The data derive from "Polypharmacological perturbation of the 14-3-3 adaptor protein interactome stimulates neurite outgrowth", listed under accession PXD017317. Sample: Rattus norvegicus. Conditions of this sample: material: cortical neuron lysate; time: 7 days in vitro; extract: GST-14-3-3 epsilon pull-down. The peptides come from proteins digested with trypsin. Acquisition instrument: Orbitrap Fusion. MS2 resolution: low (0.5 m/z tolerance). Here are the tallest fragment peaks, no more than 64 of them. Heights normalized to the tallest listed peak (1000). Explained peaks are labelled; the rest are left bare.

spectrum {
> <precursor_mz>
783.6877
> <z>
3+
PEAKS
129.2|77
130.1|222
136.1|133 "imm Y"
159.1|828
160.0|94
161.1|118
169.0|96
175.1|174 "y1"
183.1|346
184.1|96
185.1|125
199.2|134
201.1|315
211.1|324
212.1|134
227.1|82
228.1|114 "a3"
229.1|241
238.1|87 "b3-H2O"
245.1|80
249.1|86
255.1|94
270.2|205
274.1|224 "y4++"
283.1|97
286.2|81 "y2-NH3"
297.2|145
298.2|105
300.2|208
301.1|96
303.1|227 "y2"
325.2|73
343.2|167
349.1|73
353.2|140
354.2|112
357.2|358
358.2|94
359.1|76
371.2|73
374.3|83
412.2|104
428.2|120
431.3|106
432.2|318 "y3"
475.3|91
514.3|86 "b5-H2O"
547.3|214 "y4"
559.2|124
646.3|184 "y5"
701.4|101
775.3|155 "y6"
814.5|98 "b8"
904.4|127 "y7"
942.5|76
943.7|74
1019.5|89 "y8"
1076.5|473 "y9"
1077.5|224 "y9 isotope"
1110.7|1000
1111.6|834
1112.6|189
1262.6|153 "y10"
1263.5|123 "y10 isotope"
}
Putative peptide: GTPLYGQPSWWGDEEVDEQR - 99%
Monoisotopic mass: 2348.0346 Da; Cleavages seen: 11 of 19; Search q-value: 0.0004; Measured neutral mass: 2348.041 Da; Order taken from the database: G1-P8, S9-W10